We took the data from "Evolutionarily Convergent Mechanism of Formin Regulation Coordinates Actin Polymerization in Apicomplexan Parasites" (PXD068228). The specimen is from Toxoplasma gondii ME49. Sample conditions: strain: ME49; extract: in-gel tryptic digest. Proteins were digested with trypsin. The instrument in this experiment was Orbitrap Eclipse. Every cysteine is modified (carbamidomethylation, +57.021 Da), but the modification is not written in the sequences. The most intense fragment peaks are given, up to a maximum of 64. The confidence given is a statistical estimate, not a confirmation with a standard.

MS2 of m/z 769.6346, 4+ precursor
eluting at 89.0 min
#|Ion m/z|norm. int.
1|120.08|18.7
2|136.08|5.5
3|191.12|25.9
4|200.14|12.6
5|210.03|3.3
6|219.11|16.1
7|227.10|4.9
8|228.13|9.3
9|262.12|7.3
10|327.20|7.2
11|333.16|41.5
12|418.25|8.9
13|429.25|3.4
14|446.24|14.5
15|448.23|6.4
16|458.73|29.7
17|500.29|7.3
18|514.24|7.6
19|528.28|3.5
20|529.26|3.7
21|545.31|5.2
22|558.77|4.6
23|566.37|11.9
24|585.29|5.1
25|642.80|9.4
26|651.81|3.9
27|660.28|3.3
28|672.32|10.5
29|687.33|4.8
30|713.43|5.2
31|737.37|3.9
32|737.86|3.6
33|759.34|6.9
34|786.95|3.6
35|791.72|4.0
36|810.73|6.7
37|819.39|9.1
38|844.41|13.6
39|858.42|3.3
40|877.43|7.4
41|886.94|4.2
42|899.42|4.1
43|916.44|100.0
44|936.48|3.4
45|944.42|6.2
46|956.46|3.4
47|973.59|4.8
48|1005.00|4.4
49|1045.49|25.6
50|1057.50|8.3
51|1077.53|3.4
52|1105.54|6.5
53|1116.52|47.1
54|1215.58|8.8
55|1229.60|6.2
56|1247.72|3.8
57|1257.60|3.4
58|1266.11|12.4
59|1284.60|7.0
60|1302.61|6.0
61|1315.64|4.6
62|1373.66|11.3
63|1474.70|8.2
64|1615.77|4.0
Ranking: {"AFNLVTGYGSGHVGQITGSIAEPFSHSWR": "99%"}
Molecular formula: C139H203N39O41
Calculated monoisotopic mass: 3074.4999 Da
Precursor error: +3.1 ppm
Share of listed intensity explained: 84%
Bond coverage: 21 of 28
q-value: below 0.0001
Species: Toxoplasma gondii
Marked peaks: imm. F (120.08), imm. Y (136.08), a2 (191.12), internal NL-CO (200.14), b2 (219.11), internal EP (227.10), internal NL (228.13), internal FN (262.12), internal NLV (327.20), b3 (333.16), a4 (418.25), b4 (446.24), y3 (448.23), y7^2 (458.73), y8-H2O^2 (514.24), b5-NH3 (528.28), b5 (545.31), y9^2 (558.77), y4 (585.29), y5 (672.32), y12^2 (687.33), y21^3 (737.37), y13^2 (737.86), y22^3 (791.72), y23^3 (810.73), y6 (819.39), y24^3 (844.41), y15^2 (858.42), y25^3 (877.43), y16^2 (886.94), y7-NH3 (899.42), y7 (916.44), y17^2 (936.48), y18^2 (1005.00), y8 (1045.49), y21^2 (1105.54), y9 (1116.52), y23^2 (1215.58), y10 (1229.60), y24-NH3^2 (1257.60), y24^2 (1266.11), y25^2 (1315.64), y12 (1373.66), y13 (1474.70)